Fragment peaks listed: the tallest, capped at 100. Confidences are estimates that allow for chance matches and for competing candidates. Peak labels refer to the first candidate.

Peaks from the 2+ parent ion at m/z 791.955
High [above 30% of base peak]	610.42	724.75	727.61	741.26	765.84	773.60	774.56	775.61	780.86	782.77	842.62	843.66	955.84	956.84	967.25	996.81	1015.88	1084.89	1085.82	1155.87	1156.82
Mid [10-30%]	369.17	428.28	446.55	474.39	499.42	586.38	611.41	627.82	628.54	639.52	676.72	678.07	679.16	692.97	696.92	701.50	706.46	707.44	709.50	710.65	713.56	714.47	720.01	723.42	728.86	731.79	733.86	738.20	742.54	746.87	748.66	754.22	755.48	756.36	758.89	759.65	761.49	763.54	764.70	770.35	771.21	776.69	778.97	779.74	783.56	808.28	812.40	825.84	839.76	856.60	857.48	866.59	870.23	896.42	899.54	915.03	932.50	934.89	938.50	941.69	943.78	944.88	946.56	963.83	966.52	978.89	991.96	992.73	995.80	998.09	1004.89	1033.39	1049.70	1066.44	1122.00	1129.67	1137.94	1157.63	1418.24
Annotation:
446.55 y4
727.61 y7 +PLA
842.62 y8 +D
955.84 y9 +L
1084.89 y10 +E
1155.87 y11 +A
428.28 b4
499.42 b5 +A
628.54 b6 +E
856.60 b8 +LD
610.42 b6-H2O
1049.70 b10-NH3
782.77 prec-H2O++
843.66 y8 M+1
956.84 y9 M+1
1085.82 y10 M+1
1156.82 y11 M+1
Best match: LSNLAELDPLASLVK (secure, 99%)
Formula: C71H123N17O23
Calculated monoisotopic mass: 1581.8978 Da
Protein: U2A'/phosphoprotein 32 family A C-terminal domain-containing protein (SELMODRAFT_6302, D8S7H9)
Measured neutral mass: 1581.895 Da
Stretches of unproven order: L1-L4, P9-A11, S12-K15

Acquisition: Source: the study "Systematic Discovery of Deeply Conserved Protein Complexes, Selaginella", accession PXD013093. Organism of origin: Selaginella moellendorffii. Sample conditions: run type: fraction series; material: green tissue; extract: native protein extract, size exclusion chromatography; fraction: SEC fraction 30. Proteolytic enzyme: trypsin. Note that the instrument was Orbitrap Fusion Lumos. Expect fragment mass errors of up to 0.5 m/z.